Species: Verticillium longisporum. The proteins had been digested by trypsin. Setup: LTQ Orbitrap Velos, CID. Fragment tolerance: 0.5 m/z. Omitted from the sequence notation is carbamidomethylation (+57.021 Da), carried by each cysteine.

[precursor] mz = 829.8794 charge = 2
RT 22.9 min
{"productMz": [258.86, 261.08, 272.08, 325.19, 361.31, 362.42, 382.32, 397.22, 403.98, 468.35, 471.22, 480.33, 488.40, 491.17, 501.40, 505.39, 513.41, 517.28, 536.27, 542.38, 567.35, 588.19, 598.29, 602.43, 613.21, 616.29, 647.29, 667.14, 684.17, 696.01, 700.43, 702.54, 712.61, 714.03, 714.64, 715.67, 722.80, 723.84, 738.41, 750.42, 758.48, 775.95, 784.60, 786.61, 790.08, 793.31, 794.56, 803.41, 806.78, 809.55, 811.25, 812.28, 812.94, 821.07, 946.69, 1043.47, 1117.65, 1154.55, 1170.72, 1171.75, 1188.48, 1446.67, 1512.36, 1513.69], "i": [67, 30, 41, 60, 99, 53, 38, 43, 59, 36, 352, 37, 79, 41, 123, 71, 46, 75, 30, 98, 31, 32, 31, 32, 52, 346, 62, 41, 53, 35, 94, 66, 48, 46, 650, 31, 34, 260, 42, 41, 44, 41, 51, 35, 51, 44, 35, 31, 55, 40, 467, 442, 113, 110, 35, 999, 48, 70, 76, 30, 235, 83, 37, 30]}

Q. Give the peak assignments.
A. {"y4": 471.22, "y5 +A": 542.38, "y9": 1043.47, "y12 +DCQ": 1446.67, "y12(2+)": 723.84, "b4": 488.40, "b5 +Q": 616.29, "b10": 1188.48, "y10-17": 1154.55, "b5-18": 598.29, "prec-18(2+)": 821.07}

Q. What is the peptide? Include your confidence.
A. LVDCQPDECAPVQK [very strong, 99%]

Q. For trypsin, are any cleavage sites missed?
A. There are none.

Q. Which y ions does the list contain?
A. y4, y5, y9 and y12.

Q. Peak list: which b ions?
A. b4, b5 and b10.